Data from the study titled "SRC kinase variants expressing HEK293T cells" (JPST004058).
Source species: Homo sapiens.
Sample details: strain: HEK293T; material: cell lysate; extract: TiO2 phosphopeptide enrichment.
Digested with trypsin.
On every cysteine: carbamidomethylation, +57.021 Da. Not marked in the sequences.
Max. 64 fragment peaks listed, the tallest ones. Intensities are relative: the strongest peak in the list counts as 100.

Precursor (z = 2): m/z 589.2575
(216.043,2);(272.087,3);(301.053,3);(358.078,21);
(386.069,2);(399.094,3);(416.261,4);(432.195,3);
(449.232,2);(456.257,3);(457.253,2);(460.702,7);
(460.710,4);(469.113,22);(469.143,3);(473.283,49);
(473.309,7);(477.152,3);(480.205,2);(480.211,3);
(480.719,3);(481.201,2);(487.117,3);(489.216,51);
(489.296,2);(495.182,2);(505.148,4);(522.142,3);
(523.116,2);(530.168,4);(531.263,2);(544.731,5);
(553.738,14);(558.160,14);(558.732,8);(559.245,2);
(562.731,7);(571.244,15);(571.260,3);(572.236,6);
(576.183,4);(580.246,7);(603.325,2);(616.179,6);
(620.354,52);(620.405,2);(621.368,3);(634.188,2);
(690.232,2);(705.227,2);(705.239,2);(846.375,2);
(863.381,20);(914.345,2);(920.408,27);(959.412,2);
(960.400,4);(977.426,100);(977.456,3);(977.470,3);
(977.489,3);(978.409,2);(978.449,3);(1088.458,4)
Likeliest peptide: AEGGY[+79.9663]FGQIR (secure, 99%)
PTMs: phosphorylation on Y5; Mass error: +3.4 ppm; Bonds covered: 7 of 9; Species: Homo sapiens
Marked peaks: y3 at 416.261 | y4 at 473.283 | y5 at 620.354 | y6 at 863.381 | y6 2+ at 432.195 | y7 at 920.408 | y7 2+ at 460.702 | y8 at 977.426 | y8 2+ at 489.216 | y9 2+ at 553.738 | b5 at 558.160 | b6 at 705.227 | y4-NH3 at 456.257 | y5-NH3 at 603.325 | y8-NH3 at 960.400 | y9-H2O at 1088.458 | y9-H2O 2+ at 544.731 | a5 at 530.168 | precursor-H2O 2+ at 580.246 | int. GGY[+79.9663] at 358.078 | int. GGY[+79.9663]F at 505.148 | int. Y[+79.9663]FGQ at 576.183 | imm. Y(ph) at 216.043